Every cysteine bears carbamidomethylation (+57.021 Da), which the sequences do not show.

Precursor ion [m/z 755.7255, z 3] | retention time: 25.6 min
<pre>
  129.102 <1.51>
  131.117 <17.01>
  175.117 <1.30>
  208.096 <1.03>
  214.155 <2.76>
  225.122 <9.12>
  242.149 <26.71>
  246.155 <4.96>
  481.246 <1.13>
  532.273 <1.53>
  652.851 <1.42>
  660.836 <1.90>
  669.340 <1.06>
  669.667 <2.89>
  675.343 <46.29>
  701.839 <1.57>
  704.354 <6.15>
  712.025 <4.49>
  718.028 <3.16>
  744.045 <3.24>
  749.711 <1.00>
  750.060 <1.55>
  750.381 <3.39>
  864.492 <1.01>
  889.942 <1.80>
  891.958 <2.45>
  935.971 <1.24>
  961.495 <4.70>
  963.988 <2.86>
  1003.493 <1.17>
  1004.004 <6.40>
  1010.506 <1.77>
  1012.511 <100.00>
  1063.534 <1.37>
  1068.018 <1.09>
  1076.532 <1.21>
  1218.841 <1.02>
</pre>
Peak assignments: 175.117 is y1 | 246.155 is y2 | 704.354 is y6 | 961.495 is y8 | 481.246 is y8++ | 1076.532 is y9 | 891.958 is y15++ | 963.988 is y17++ | 1012.511 is y18++ | 675.343 is y18+++ | 718.028 is y19+++ | 242.149 is b2 | 864.492 is b8 | 652.851 is b12++ | 1010.506 is b18++ | 1003.493 is y18-H2O++ | 1004.004 is y18-NH3++ | 1068.018 is y19-NH3++ | 225.122 is b2-NH3 | 214.155 is a2 | 749.711 is p-H2O+++ | 750.060 is p-NH3+++
Ranking:
1. LQPGSPRKPPMDEKSLEEAR [0.90]
Modifications: none; Elemental formula: C96H161N29O32S; Theoretical neutral mass: 2264.1583 Da; Mass error: -1.6 ppm; Backbone bonds with an ion: 10 of 19; Source protein: Glutathione S-transferase A1 (GSTA1, P08263); Protein positions: 198-217

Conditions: Derived from Homo sapiens. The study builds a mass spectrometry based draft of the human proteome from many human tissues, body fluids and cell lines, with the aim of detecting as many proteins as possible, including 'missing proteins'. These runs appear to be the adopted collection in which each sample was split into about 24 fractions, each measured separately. Fragmentation mode: HCD.